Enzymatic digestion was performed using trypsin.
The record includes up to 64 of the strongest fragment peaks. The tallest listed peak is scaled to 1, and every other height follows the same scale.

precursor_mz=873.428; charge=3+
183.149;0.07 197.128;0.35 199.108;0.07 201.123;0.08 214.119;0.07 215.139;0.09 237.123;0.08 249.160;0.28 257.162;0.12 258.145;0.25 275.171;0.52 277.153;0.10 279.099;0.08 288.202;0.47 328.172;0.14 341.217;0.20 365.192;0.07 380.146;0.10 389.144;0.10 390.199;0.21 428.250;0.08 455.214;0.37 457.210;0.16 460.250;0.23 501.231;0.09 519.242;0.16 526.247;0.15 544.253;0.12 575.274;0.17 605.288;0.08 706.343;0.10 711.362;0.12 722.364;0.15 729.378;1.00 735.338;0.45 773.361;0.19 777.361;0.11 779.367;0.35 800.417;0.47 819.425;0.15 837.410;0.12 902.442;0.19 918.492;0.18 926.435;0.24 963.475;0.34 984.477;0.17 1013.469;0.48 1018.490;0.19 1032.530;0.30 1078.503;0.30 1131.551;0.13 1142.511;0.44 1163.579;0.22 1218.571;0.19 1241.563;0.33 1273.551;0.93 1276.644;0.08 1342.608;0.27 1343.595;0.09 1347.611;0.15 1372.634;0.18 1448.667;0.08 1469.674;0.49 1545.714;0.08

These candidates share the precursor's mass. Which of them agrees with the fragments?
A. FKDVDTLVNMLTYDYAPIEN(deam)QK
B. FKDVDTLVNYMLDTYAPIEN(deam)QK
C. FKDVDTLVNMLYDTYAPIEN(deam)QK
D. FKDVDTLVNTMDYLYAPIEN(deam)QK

FKDVDTLVNMLTYDYAPIEN(deam)QK, choice A. b and y ions matched: 17 for A, 12 for B, 15 for C and 12 for D.

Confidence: 0.99
Fragment ions:
275.171,y2
390.199,y3
519.242,y4
729.378,y6
365.192,y6^2+
800.417,y7
963.475,y8
1078.503,y9
1241.563,y10
1342.608,y11
605.288,b5
706.343,b6
819.425,b7
918.492,b8
1032.530,b9
1163.579,b10
1276.644,b11
257.162,y2-H2O
258.145,y2-NH3
501.231,y4-H2O
711.362,y6-H2O
237.123,b4-NH3^2+
380.146,int. TYD
428.250,int. TLVN
455.214,int. PIEN(deam)